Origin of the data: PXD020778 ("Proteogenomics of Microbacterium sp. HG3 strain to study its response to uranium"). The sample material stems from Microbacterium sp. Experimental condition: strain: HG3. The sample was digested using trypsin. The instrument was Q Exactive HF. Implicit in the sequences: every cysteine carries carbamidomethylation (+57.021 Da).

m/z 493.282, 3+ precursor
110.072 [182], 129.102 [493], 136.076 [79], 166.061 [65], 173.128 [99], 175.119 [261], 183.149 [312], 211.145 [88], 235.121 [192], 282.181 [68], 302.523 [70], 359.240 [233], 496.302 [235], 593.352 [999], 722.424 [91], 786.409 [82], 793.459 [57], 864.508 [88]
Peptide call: AGM(ox)KPIATVPHALR
Confidence in the match: 99%
PTMs: oxidation on M3; Formula: C65H112N20O17S; Bond coverage: 7 of 13; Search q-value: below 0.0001; Protein match: Chorismate synthase (aroC, A0ACD4BB37); Location: 311-324; Observed mass: 1476.824 Da; Order not fixed by the main ion series: A1-I6, A12-L13
What each peak is:
110.072 [182] [immonium H], 129.102 [493] [n/a], 136.076 [79] [n/a], 166.061 [65] [n/a], 173.128 [99] [n/a], 175.119 [261] [y1], 183.149 [312] [int. PI-CO], 211.145 [88] [int. PI], 235.121 [192] [int. PH], 282.181 [68] [int. PIA], 302.523 [70] [n/a], 359.240 [233] [y3], 496.302 [235] [y4], 593.352 [999] [y5], 722.424 [91] [b8-CH4SO], 786.409 [82] [b8], 793.459 [57] [y7], 864.508 [88] [y8]